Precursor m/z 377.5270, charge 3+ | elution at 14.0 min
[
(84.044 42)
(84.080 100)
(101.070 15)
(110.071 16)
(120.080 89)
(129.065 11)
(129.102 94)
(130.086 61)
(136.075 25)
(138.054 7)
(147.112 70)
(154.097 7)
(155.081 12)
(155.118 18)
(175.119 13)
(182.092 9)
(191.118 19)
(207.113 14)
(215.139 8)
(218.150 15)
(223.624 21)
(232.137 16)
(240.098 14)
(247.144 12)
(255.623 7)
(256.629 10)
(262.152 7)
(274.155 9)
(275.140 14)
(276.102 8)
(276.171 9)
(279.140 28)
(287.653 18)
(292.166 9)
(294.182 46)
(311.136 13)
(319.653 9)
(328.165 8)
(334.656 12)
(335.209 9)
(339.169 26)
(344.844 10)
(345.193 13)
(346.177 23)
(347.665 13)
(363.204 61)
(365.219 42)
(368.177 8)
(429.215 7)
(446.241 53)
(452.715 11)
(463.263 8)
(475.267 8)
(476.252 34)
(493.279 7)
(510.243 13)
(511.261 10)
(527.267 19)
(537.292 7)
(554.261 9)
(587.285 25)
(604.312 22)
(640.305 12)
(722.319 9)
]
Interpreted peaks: immonium Q-NH3 = 84.044 | immonium K-NH3 = 84.080 | immonium Q = 101.070 | immonium F = 120.080 | y1-H2O = 129.102 | y1-NH3 = 130.086 | immonium Y = 136.075 | y1 = 147.112 | y4++ = 247.144 | b4++ = 255.623 | b2-H2O = 274.155 | b2-NH3 = 275.140 | internal M(ox)Q = 276.102 | y2-H2O = 276.171 | b2 = 292.166 | y2 = 294.182 | b5-NH3++ = 311.136 | b5++ = 319.653 | a3 = 335.209 | b3-H2O = 345.193 | b3-NH3 = 346.177 | b3 = 363.204 | y3 = 365.219 | b4-CH4SO = 446.241 | y4-H2O = 475.267 | y4-NH3 = 476.252 | y4 = 493.279 | b4 = 510.243 | y5-NH3 = 604.312
Suggested sequence: KYAM(ox)QQAFK
Posterior probability: 99%
Calculated mass: 1129.5590 Da; Mass error: +0.1 ppm; Matched intensity: 67%; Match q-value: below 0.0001; Precursor neutral mass: 1129.559 Da; Order not shown by the fragments: K1-Y2

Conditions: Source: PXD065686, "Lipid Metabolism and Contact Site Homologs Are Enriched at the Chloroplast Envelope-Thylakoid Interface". The material is from Lathyrus oleraceus. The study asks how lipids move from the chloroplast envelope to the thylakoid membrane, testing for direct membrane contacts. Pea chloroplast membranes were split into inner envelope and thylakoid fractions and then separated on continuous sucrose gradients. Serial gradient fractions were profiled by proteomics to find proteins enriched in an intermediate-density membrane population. The protein sample was treated with trypsin for digestion. MS instrument: Orbitrap Eclipse.